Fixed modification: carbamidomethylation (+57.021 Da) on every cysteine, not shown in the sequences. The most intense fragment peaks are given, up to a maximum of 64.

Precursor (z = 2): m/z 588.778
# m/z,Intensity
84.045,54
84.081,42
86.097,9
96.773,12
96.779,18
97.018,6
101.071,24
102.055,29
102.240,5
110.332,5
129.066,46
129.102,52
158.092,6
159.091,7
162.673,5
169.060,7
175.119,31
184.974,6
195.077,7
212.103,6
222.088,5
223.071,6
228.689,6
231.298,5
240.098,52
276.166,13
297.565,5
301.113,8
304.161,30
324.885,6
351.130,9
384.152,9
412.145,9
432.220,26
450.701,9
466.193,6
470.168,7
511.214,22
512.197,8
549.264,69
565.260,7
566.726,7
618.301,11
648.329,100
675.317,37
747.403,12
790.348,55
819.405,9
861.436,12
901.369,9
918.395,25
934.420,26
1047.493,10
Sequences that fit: {"EGENVVGSETR": "very strong, 99%"}
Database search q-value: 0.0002
Neutral mass: 1175.541 Da
Annotated peaks: 84.045 -> imm E-H2O, 102.055 -> a1, 158.092 -> y1-NH3, 169.060 -> b2-H2O, 175.119 -> y1, 276.166 -> y2, 301.113 -> int(GEN), 412.145 -> b4-H2O, 511.214 -> b5-H2O, 512.197 -> b5-NH3, 549.264 -> y5, 648.329 -> y6, 747.403 -> y7, 861.436 -> y8, 1047.493 -> y10

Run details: Species listed for the study: Escherichia coli and Bacillus subtilis subsp. subtilis 6051-HGW. The sample: strain: K12; material: cells; medium: M9 minimal medium with glucose; treatment: glucose-2-13C labeling; dose: 0% 13C2 glucose (natural abundance). Peptides were generated by digestion with trypsin. Instrument: Q Exactive Plus (fragmentation by HCD).